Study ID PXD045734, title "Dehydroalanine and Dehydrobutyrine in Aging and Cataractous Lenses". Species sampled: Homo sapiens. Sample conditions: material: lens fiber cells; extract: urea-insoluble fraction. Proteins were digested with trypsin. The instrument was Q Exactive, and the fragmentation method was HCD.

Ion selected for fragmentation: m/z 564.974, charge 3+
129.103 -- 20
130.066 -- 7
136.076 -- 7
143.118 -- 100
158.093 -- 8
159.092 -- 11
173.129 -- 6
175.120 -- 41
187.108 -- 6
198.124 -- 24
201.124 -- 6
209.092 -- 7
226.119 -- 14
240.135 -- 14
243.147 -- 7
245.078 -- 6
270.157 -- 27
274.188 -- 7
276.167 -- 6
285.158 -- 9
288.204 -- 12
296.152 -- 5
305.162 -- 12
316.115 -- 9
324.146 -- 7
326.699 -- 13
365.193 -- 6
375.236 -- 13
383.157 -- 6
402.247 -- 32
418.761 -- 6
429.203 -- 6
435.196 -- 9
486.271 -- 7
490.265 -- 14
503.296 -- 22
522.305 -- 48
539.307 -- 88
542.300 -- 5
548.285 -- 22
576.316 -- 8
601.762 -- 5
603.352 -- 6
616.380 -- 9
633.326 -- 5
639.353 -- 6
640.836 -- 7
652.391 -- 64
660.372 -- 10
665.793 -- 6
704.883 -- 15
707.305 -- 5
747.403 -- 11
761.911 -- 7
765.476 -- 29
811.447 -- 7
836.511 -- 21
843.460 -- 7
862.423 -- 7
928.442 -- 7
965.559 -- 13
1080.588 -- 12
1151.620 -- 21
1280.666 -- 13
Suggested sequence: (cam)-LNKEADEALLHNLR [probable, 90%]
Elemental formula: C72H121N23O24
Backbone bonds with an ion: 13 of 13
Protein match: Filensin (BFSP1, Q12934)
Protein positions: 144-157
Order taken from the database: none
Assigned peaks:
* 143.118 = a1
* 158.093 = y1-NH3
* 175.120 = y1
* 198.124 = b3-H2O++
* 243.147 = int(NK)
* 245.078 = int(DE)
* 270.157 = y4++
* 285.158 = b2
* 288.204 = y2
* 316.115 = int(EAD)
* 326.699 = y5++
* 365.193 = int(LHN)
* 402.247 = y3
* 418.761 = y7++
* 429.203 = b7++
* 539.307 = y4
* 542.300 = b4
* 576.316 = y10++
* 640.836 = y11++
* 652.391 = y5
* 704.883 = y12++
* 761.911 = y13++
* 765.476 = y6
* 836.511 = y7
* 928.442 = b8
* 965.559 = y8
* 1080.588 = y9
* 1151.620 = y10
* 1280.666 = y11